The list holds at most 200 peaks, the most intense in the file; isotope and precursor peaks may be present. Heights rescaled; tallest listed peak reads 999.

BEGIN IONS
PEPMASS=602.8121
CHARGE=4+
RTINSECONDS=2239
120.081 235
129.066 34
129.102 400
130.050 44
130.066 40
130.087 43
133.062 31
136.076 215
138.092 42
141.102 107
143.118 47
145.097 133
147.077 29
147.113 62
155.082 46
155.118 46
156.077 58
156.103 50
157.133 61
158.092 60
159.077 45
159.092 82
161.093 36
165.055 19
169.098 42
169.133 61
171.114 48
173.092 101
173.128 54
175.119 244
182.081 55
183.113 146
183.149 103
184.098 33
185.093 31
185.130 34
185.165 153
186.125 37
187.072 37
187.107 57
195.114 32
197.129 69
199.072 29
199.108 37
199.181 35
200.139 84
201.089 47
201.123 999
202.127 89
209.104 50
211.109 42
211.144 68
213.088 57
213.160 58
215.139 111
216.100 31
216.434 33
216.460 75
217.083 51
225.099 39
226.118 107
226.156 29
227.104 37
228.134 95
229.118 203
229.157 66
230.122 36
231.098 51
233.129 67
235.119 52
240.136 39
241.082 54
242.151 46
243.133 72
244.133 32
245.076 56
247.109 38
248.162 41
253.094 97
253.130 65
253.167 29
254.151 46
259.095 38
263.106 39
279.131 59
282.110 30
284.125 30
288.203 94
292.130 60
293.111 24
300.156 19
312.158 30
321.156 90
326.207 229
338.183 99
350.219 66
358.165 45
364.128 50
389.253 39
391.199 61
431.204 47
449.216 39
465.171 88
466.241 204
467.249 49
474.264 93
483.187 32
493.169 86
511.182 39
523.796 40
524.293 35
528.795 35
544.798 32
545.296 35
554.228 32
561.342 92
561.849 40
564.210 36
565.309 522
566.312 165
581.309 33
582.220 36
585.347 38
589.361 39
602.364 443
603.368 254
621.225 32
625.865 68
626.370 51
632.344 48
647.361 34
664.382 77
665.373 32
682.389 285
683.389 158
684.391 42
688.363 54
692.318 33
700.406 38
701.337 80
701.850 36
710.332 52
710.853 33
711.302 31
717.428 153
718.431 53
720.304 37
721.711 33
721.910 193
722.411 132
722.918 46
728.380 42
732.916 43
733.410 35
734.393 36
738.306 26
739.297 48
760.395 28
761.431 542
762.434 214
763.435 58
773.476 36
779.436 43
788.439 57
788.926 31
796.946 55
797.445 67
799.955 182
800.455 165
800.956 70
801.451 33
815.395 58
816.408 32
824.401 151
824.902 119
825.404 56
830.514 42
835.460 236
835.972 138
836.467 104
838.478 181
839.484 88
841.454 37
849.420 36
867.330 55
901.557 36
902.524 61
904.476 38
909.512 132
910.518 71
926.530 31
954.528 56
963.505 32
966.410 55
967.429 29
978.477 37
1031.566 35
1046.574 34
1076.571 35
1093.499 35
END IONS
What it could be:
* DLEEDHAGVPLRISDPVVQYR [99%]
Molecular formula: C105H166N30O35 | Cleavages seen: 12 of 20 | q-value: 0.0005
Annotation:
201.12,a2
761.43,y6
565.31,y4
682.39,internal-PLRISD
175.12,y1
136.08,immonium Y
762.43,y6 isotope
466.24,y3
229.12,b2
721.91,y12++
799.96,y14++
566.31,y4 isotope
800.46,y14++ isotope
683.39,internal-PLRISD isotope
824.40,b15++
722.41,y12++ isotope
824.90,b15++ isotope
338.18,y2
228.13,internal-AGV
321.16,y2-NH3
202.13,a2 isotope
664.38,y5
800.96,y14++ 2nd isotope
391.20,internal-VQY
158.09,y1-NH3
763.44,y6 2nd isotope
815.40,b15-H2O++
825.40,b15++ 2nd isotope
966.41,b9
467.25,y3 isotope
739.30,b6
254.15,internal-GVP
722.92,y12++ 2nd isotope
358.17,b3
211.11,b2-H2O
684.39,internal-PLRISD 2nd isotope
449.22,y3-NH3
511.18,internal-EEDH
230.12,b2 isotope
1076.57,y9
801.45,y14++ 3rd isotope
312.16,internal-DPV

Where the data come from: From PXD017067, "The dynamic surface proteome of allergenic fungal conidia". Experimental condition: organism: Alternaria alternata; material: resting conidia. Proteolytic enzyme: trypsin. The measurements were made on Q Exactive.